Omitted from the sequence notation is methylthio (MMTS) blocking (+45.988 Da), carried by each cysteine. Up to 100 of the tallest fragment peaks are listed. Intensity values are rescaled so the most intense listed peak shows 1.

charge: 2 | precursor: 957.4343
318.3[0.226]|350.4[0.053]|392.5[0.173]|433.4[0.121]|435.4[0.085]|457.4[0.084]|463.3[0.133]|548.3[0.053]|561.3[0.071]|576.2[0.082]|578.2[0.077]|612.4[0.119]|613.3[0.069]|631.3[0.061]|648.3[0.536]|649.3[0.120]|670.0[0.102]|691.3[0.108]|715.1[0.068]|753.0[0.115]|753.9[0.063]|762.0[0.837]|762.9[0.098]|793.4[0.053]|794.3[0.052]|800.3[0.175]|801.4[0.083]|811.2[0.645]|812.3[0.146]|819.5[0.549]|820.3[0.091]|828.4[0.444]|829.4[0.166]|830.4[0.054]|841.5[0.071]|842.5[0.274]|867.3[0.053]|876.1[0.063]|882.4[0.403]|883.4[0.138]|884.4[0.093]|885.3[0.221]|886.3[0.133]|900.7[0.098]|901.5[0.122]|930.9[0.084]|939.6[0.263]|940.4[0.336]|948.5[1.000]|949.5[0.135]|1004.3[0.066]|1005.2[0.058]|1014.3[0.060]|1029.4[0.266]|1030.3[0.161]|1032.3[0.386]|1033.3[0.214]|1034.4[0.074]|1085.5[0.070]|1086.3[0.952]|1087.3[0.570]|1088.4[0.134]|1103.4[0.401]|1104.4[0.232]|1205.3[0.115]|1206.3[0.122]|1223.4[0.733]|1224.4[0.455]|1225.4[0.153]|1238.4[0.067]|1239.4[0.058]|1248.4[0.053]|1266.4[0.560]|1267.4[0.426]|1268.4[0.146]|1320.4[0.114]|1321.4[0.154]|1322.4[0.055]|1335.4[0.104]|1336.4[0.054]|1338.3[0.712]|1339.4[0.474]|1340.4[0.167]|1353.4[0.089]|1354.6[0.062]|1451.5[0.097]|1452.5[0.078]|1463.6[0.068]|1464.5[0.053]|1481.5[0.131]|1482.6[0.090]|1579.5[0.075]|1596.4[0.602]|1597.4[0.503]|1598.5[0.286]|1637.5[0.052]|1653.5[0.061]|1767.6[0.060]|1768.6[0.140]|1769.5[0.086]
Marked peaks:
ion	m/z
y5	561.3
y6	648.3
y7	811.2
y8	882.4
y9	1029.4
y10	1086.3
y11	1223.4
y11++	612.4
y12	1338.3
y13	1451.5
y14++	762.0
y15	1637.5
y15++	819.5
y16++	900.7
b5	576.2
b6	691.3
b7	828.4
b8	885.3
b9	1032.3
b10	1103.4
b11	1266.4
b12	1353.4
b13	1481.5
b14	1596.4
b15	1653.5
b16	1767.6
y11-NH3	1206.3
y12-H2O	1320.4
y12-NH3	1321.4
b8-H2O	867.3
b9-H2O	1014.3
b10-H2O	1085.5
b11-H2O	1248.4
b12-H2O	1335.4
b13-H2O	1463.6
b14-NH3	1579.5
a5	548.3
a7	800.3
a9	1004.3
a11	1238.4
precursor-H2O++	948.5
y6 M+1	649.3
y7 M+1	812.3
b7 M+1	829.4
y8 M+1	883.4
b8 M+1	886.3
y9 M+1	1030.3
b9 M+1	1033.3
y10 M+1	1087.3
b10 M+1	1104.4
y11 M+1	1224.4
b11 M+1	1267.4
y12-NH3 M+1	1322.4
b12-H2O M+1	1336.4
y12 M+1	1339.4
b12 M+1	1354.6
y13 M+1	1452.5
b13 M+1	1482.6
b14 M+1	1597.4
Sequence: IYDAIDHGFAYSQDGNK
P(correct): 99%
PTMs: none | Molecular formula: C85H120N22O29 | Calculated monoisotopic mass: 1912.8592 Da | Mass error: -2.7 ppm | Cleavages seen: 16 of 16 | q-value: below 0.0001 | Residues whose order the peaks leave open: none

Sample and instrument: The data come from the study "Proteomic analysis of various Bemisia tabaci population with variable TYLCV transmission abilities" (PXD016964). The sample under study is from Bemisia tabaci. Sample details: material: whole adult insects; medium: cotton seedlings. The digesting enzyme was trypsin. The mass spectrometer was LTQ Orbitrap Velos. Low-resolution MS/MS; allow 0.5 m/z on fragment masses.